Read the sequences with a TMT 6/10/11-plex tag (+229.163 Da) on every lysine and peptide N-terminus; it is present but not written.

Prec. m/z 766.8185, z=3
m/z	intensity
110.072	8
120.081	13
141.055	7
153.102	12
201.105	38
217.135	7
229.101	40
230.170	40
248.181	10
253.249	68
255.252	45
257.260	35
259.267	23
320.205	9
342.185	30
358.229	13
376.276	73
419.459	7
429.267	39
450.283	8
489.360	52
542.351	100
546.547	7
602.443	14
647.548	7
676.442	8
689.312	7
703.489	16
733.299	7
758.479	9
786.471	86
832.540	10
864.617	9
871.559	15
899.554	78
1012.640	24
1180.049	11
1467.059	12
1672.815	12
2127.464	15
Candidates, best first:
1) QALPFLIPMLLETLLK | very high, 99%
Modified residues: only the fixed ones
Molecular formula: C105[13C]8H190N20[15N]2O25S
Calculated monoisotopic mass: 2297.4202 Da
Mass error: +5.8 ppm
Explained intensity: 67%
Protein match: Importin subunit beta-1 (KIW84_070679, A0A9D4ZUS0)
Residues: 316-331
Taxon: Pisum sativum
Neutral mass: 2297.434 Da
Stretches of unproven order: P4-F5, P8-L11
Peak identities:
542.35	b3
786.47	b5
899.55	b6
376.28	y1
489.36	y2
229.10	int. PM
230.17	cleaved tag
429.27	b2
201.11	int. PM-CO
342.19	int. IPM
1012.64	b7
703.49	y4
871.56	a6
602.44	y3
358.23	b1
120.08	Imm-F
832.54	y5
758.48	a5

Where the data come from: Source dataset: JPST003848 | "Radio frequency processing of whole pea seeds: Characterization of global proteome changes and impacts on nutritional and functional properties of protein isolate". The sample originates from Lathyrus oleraceus subsp. oleraceus. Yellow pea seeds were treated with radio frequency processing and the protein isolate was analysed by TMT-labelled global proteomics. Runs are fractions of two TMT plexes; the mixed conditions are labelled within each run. Experimental condition: material: seed protein isolate. Proteins were subjected to digestion with trypsin. Note that the instrument was Q Exactive.